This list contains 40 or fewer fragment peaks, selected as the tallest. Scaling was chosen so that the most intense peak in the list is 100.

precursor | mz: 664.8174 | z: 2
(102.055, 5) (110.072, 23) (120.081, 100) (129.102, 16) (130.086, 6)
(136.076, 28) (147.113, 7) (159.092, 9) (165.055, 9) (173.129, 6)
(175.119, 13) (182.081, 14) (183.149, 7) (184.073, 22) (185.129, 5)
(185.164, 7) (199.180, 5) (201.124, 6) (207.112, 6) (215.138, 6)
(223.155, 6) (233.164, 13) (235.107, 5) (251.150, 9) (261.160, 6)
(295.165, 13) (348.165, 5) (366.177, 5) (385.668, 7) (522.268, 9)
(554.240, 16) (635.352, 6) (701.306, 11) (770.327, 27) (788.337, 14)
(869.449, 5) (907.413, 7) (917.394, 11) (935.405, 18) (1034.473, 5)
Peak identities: 182.081 is y1 | 295.165 is y2 | 251.150 is b2 | 366.177 is b3 | 554.240 is b5 | 701.306 is b6 | 788.337 is b7 | 935.405 is b8 | 1034.473 is b9 | 348.165 is b3-H2O | 770.327 is b7-H2O | 385.668 is b7-H2O 2+ | 917.394 is b8-H2O | 223.155 is a2 | 907.413 is a8 | 207.112 is internal FS-CO | 235.107 is internal FS | 110.072 is Imm-H | 120.081 is Imm-F | 136.076 is Imm-Y
Suggested sequence: HLDGMFSFVLY (almost certain, 99%)
PTMs: none; Calculated monoisotopic mass: 1327.6271 Da; Error: -5.2 ppm; Cleavages seen: 8 of 10; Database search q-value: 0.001; Protein's organism: Neurospora crassa; Specificity: one end was not made by the enzyme

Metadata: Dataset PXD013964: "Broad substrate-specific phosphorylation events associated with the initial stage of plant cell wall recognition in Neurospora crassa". The sample originates from Neurospora crassa. The sample: strain: FGSC 2489; genotype: wild type; medium: Vogel's salts, pre-grown on 2% sucrose; treatment: glucomannodextrins; dose: 2 mM; time: 2 minute. The protein sample was treated with trypsin for digestion. Acquired on Q Exactive.